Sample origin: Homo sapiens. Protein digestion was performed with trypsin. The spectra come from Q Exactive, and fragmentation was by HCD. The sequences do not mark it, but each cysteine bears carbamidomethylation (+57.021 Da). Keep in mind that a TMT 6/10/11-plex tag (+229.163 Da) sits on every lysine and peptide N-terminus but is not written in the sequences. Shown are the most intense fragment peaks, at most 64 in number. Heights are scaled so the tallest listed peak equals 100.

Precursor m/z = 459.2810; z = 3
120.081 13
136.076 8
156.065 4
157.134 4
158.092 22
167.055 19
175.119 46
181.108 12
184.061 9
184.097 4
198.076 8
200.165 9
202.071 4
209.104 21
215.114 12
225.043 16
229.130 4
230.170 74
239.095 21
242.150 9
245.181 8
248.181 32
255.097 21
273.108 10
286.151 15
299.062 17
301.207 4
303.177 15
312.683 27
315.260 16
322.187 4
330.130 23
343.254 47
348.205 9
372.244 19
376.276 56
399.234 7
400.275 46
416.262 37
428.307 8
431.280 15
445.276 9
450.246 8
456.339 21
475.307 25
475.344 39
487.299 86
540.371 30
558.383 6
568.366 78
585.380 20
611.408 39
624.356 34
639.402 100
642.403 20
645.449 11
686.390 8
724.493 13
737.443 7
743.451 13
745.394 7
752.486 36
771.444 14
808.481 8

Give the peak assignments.
158.09 y1-NH3, 175.12 y1, 181.11 HA-CO internal, 209.10 HA internal, 229.13 y2-NH3, 230.17 whole tag, 242.15 ALG internal, 286.15 y3-NH3, 303.18 y3, 312.68 y6(2+), 315.26 a1, 322.19 ALH internal, 343.25 b1, 399.23 y4-NH3, 400.28 b2, 416.26 y4, 445.28 b7(2+), 487.30 y5, 540.37 a4, 568.37 b4, 611.41 a5, 624.36 y6, 639.40 b5, 724.49 a6, 737.44 y7, 752.49 b6, 808.48 y8

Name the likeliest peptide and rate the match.
LGPAALHALGAR [highly likely]